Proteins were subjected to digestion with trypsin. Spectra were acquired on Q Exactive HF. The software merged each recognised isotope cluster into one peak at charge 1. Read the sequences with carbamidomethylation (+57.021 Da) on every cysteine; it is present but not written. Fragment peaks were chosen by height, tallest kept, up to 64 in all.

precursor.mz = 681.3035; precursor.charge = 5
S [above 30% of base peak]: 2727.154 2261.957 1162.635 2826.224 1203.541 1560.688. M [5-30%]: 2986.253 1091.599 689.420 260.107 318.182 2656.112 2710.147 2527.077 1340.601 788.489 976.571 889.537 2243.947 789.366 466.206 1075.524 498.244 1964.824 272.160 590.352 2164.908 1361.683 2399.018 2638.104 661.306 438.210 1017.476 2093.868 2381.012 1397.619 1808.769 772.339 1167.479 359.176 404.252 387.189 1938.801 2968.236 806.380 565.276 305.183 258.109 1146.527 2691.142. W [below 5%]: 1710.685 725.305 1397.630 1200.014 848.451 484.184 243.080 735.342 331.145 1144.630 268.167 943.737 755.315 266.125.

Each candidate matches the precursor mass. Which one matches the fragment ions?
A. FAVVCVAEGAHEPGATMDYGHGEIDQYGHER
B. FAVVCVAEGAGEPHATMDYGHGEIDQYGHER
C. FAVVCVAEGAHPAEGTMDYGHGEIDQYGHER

The answer is FAVVCVAEGAHPAEGTMDYGHGEIDQYGHER, option C. Matched fragment ions of the b and y series: 18 for A, 17 for B and 21 for C.

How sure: high, 99%
Fragment assignments:
  258.109 internal-AEG
  260.107 internal-VC
  266.125 internal-GAH
  318.182 b3+
  331.145 internal-CVA
  359.176 internal-VVC
  498.244 y4+
  661.306 y5+
  772.339 y6-NH3+
  789.366 y6+
  1017.476 y8+
  1146.527 y9+
  1200.014 y21++
  1203.541 y10+
  1340.601 y11+
  1397.619 y12+
  1560.688 y13+
  1964.824 y17+
  2093.868 y18+
  2164.908 y19+
  2243.947 y20-H2O+
  2261.957 y20+
  2381.012 y21-H2O+
  2399.018 y21+
  2527.077 y23+
  2638.104 y24-H2O+
  2656.112 y24+
  2710.147 y25-NH3+
  2727.154 y25+
  2826.224 y26+
  2968.236 y27-H2O+
  2986.253 y27+